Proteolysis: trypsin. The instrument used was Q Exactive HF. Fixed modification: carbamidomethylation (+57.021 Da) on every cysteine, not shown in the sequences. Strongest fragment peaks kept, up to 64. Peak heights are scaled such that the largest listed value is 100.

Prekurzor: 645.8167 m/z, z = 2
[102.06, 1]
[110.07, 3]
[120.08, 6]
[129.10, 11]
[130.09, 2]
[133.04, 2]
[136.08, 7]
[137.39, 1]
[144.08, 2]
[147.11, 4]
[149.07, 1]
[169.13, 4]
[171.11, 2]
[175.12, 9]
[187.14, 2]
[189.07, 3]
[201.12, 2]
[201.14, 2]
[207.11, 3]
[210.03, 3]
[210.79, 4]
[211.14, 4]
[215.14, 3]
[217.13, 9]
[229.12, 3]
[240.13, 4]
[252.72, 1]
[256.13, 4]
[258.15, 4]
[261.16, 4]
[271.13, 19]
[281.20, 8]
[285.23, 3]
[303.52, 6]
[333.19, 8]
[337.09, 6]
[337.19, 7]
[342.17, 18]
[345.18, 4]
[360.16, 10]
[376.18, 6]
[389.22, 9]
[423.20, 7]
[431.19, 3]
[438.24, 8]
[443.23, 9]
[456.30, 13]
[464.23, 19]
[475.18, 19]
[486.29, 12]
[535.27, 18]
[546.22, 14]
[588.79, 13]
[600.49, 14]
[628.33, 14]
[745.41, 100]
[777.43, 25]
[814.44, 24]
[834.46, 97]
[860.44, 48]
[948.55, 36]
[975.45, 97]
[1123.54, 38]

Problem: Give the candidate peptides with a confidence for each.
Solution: APFDDPLATTDK (confidence 0.98)

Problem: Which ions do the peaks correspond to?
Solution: imm(F) at 120.08, y1-H2O+ at 129.10, y1-NH3+ at 130.09, y1+ at 147.11, y3-H2O+ at 345.18, int PFD at 360.16, b4+ at 431.19, y4+ at 464.23, int PFDD at 475.18, y5+ at 535.27, b5+ at 546.22, y7+ at 745.41, y8+ at 860.44, y9+ at 975.45

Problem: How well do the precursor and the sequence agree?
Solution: Calculated m/z: 645.8142; error: +3.8 ppm.

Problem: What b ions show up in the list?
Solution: b4 and b5.

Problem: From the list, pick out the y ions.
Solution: y1, y4, y5, y7, y8 and y9.